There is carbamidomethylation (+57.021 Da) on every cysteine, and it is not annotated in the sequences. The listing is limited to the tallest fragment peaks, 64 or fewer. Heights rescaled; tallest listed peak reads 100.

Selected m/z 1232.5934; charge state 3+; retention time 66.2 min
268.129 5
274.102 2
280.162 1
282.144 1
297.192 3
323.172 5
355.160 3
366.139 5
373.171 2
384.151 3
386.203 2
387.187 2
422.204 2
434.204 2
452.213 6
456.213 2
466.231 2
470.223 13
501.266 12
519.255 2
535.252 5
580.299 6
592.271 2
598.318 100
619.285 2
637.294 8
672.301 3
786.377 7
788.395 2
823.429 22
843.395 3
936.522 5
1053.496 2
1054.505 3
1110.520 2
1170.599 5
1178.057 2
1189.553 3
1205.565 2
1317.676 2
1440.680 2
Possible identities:
  TGDAGPVGP[Oxidation]P[Oxidation]GPPGPPGP[Oxidation]PGPPSAGFDFSFLPQPPQEK	15%
  TGDAGPVGP[Oxidation]PGPP[Oxidation]GPPGP[Oxidation]PGPPSAGFDFSFLPQPPQEK	15%
Too few site-determining ions to place the modification firmly.
Neutral mass: 3694.758 Da
Peak annotations, taking the likeliest candidate:
268.129 5 int. P[Oxidation]GP
274.102 2 b3
280.162 1 ?
282.144 1 int. PPS
297.192 3 ?
323.172 5 int. PQP
355.160 3 int. PQE
366.139 5 ?
373.171 2 ?
384.151 3 b5-H2O
386.203 2 y3-H2O
387.187 2 y3-NH3
422.204 2 int. P[Oxidation]GPPG
434.204 2 ?
452.213 6 int. PPQE
456.213 2 ?
466.231 2 ?
470.223 13 ?
501.266 12 y4
519.255 2 int. P[Oxidation]GPPGP
535.252 5 int. P[Oxidation]P[Oxidation]GPPG
580.299 6 y5-H2O
592.271 2 ?
598.318 100 y5
619.285 2 ?
637.294 8 b8-H2O
672.301 3 ?
786.377 7 ?
788.395 2 ?
823.429 22 y7
843.395 3 ?
936.522 5 y8
1053.496 2 ?
1054.505 3 ?
1110.520 2 ?
1170.599 5 y10
1178.057 2 ?
1189.553 3 b14
1205.565 2 ?
1317.676 2 y11
1440.680 2 b17

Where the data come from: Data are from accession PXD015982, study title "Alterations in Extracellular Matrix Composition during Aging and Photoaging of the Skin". In terms of species, the sample is from Homo sapiens. Sample conditions: material: skin, forearm (sun-exposed). Digest: trypsin. What were the spectra measured on? LTQ Orbitrap Velos.